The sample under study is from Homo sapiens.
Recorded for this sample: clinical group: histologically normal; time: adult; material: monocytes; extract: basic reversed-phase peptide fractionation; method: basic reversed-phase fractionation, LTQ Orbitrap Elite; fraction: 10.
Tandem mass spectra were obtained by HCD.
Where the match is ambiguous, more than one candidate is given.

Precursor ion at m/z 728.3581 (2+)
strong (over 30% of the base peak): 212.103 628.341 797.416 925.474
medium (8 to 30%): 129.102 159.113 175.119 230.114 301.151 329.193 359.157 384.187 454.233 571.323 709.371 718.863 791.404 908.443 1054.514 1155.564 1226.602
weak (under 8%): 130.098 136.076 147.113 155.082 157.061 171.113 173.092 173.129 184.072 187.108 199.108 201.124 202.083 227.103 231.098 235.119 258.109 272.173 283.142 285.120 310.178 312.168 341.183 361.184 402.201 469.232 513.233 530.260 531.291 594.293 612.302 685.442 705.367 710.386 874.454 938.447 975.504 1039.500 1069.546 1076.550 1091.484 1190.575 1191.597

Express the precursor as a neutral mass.
M = (m/z − 1.00728) × 2 = 1454.702 Da.

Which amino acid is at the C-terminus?
It is arginine (R).

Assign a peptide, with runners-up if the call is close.
[+43.0058]-SVATEQPELEGPR (99%)

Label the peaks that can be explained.
internal-GP = 155.082 | internal-VA = 171.113 | internal-AT = 173.092 | y1 = 175.119 | internal-PE-CO = 199.108 | b2-H2O = 212.103 | internal-PE = 227.103 | b2 = 230.114 | internal-TE = 231.098 | internal-EQ = 258.109 | y2 = 272.173 | b3-H2O = 283.142 | b3 = 301.151 | y3-NH3 = 312.168 | y3 = 329.193 | internal-TEQ = 359.157 | b4-H2O = 384.187 | b4 = 402.201 | y8-H2O²⁺ = 454.233 | internal-PELE = 469.232 | b5-H2O = 513.233 | y5 = 571.323 | y7 = 797.416 | y8-NH3 = 908.443 | y8 = 925.474 | y9 = 1054.514 | y10 = 1155.564 | y11 = 1226.602

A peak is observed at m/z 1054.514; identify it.
The signal at m/z 1054.514 is annotated y9: the last 9 residues (EQPELEGPR), charge 1+.

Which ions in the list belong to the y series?
y1, y2, y3, y5, y7, y8, y9, y10 and y11.

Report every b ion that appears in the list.
b2, b3 and b4.

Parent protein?
Nucleolar RNA helicase 2 (DDX21, Q9NR30), residues 706 to 718.